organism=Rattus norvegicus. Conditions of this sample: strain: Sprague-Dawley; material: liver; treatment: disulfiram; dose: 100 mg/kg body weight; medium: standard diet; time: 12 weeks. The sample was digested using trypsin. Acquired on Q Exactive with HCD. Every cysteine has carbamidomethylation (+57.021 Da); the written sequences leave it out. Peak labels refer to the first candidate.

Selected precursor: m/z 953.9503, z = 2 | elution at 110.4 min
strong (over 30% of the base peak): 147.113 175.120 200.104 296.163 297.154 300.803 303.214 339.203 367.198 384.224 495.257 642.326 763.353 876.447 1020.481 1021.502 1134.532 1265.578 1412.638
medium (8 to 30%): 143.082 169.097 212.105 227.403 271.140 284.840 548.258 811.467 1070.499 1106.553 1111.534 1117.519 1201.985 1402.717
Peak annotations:
* 175.120 = y1
* 303.214 = y2
* 763.353 = y6
* 876.447 = y7
* 1020.481 = y9
* 1134.532 = y10
* 1265.578 = y11
* 1412.638 = y12
* 296.163 = b3
* 367.198 = b4
* 495.257 = b5
* 642.326 = b6
* 1117.519 = y10-NH3
* 339.203 = a4
* 143.082 = int(AA)
* 200.104 = int(AQ)
* 271.140 = int(AAQ)
* 384.224 = int(LAAQ)
Leading candidate: (-17.03)-QLAAQFMNGSLSEEDKR, probability 99%
Elemental formula: C80H127N23O29S
Theoretical neutral mass: 1905.8891 Da
Error: -1.6 ppm
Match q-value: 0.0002
Taxon: Rattus norvegicus